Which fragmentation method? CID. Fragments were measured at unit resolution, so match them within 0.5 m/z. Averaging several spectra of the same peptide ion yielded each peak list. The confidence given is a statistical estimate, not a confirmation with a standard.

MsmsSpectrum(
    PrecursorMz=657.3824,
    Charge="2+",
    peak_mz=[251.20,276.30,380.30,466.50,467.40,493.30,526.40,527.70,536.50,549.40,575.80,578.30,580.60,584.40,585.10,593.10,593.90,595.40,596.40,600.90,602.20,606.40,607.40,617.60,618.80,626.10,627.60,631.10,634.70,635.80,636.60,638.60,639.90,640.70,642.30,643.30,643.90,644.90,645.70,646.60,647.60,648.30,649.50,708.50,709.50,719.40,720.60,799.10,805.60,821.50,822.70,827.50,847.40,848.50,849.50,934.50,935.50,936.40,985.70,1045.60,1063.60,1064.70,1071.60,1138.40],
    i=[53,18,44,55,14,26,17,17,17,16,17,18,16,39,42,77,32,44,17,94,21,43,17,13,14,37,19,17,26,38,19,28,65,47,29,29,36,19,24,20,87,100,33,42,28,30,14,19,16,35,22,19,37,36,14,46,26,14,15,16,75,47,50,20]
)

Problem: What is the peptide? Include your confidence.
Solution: {"LHELLIEYRK": "almost certain, 99%"}

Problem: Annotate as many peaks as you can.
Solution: b2 = 251.20, b3 = 380.30, y3 = 466.50, y3 isotope = 467.40, b4 = 493.30, y4-NH3 = 578.30, b9++ = 584.40, y4 = 595.40, y4 isotope = 596.40, y9++ = 600.90, b5 = 606.40, b5 isotope = 607.40, prec-H2O++ = 648.30, y5 = 708.50, b6 = 719.40, b6 isotope = 720.60, y6 = 821.50, y7 = 934.50, y7 isotope = 935.50, y8-H2O = 1045.60, y8 = 1063.60, y8 isotope = 1064.70

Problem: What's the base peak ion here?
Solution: What appears at m/z 648.30 is prec-H2O++, namely the whole peptide after loss of water.

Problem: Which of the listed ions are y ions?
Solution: y3, y4, y5, y6, y7, y8 and y9.

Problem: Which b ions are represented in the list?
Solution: b2, b3, b4, b5, b6 and b9.

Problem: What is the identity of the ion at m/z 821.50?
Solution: m/z 821.50 is labelled y6, which refers to the last 6 residues (LIEYRK), charge 1+.